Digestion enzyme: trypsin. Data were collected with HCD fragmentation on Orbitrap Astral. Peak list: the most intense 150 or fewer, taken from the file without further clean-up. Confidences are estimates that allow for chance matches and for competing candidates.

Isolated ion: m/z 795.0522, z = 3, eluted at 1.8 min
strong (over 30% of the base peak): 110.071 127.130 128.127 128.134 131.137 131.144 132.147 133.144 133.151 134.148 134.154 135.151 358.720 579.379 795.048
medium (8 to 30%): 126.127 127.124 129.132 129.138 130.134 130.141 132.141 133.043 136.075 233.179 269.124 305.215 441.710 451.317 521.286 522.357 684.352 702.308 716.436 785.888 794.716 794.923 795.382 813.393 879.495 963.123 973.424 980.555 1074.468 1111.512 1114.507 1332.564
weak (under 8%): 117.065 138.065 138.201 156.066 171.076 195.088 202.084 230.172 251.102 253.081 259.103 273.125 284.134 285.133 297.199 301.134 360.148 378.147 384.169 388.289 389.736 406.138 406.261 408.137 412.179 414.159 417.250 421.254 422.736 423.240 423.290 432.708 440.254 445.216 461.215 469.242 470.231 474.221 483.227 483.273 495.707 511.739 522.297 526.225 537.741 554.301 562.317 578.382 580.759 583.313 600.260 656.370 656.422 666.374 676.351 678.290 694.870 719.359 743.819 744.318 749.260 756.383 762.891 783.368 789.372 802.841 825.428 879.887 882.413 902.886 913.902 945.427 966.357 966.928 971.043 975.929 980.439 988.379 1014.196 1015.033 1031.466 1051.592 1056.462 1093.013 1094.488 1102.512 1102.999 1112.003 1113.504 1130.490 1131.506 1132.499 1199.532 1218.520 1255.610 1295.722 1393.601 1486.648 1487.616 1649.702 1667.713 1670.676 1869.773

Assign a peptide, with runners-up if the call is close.
[TMTpro]-TDYEC[Carbamidomethyl]TGSNATYHGAK[TMTpro] (confident, 99%)

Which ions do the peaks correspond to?
mz,ion
110.071,immonium H
126.127,reporter ion
127.124,reporter ion
127.130,reporter ion
128.127,reporter ion
128.134,reporter ion
129.132,reporter ion
129.138,reporter ion
130.134,reporter ion
130.141,reporter ion
131.137,reporter ion
131.144,reporter ion
132.141,reporter ion
132.147,reporter ion
133.043,immonium C(cam)
133.144,reporter ion
133.151,reporter ion
134.148,reporter ion
134.154,reporter ion
135.151,reporter ion
136.075,immonium Y
195.088,int HG
202.084,int SN
259.103,int GSN
305.215,whole tag
358.720,y4++
360.148,int TGSN
406.138,int C[Carbamidomethyl]TGS
406.261,b1
408.137,int DYE
440.254,y5++
451.317,y1
521.286,b2
522.357,y2
579.379,y3
583.313,y8++
684.352,b3
716.436,y4
785.888,y12++
789.372,p-NH3+++
795.048,p+++
795.382,p+++ isotope
813.393,b4
879.495,y5
902.886,b13++
945.427,a5
966.928,b15++
973.424,b5
980.439,y15-H2O++
980.555,y6
1051.592,y7
1056.462,b6-H2O
1074.468,b6
1218.520,b8
1332.564,b9
1486.648,b11-H2O
1487.616,b11-NH3
1649.702,b12-H2O
1667.713,b12

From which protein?
Catenin delta-2 (CTNND2, Q9UQB3), residues 1088 to 1103.

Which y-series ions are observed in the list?
y1, y2, y3, y4, y5, y6, y7, y8 and y12.

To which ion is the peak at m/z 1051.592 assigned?
That's y7 at m/z 1051.592, in other words the last 7 residues (ATYHGAK), charge 1+.